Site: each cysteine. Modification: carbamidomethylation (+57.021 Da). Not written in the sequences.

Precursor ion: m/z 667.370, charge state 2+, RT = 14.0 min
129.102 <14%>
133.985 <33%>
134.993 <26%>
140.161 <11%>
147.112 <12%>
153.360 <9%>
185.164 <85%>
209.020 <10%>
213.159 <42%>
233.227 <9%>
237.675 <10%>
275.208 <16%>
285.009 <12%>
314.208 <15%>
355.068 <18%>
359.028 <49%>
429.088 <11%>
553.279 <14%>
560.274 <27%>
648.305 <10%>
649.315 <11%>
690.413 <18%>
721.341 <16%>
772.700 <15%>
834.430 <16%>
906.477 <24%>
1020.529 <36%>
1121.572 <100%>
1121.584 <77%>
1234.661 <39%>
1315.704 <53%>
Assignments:
y1-H2O: 129.102
y1: 147.112
a2: 185.164
b2: 213.159
y2: 275.208
b3: 314.208
y6: 690.413
y8: 906.477
y9: 1020.529
y10: 1121.584
y11: 1234.661
Sequences that fit: {"VLTNSETNSIKK": "almost certain, 99%"}
Formula: C56H100N16O21; Calculated monoisotopic mass: 1332.7249 Da; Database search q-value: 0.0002; Precursor neutral mass: 1332.725 Da; Stretches of unproven order: S5-E6, T7-I10

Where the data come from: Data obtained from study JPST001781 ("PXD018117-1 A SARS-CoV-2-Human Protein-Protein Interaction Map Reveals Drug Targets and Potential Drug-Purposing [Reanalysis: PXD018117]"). Peptides were generated by digestion with trypsin. The instrument was Q Exactive Plus.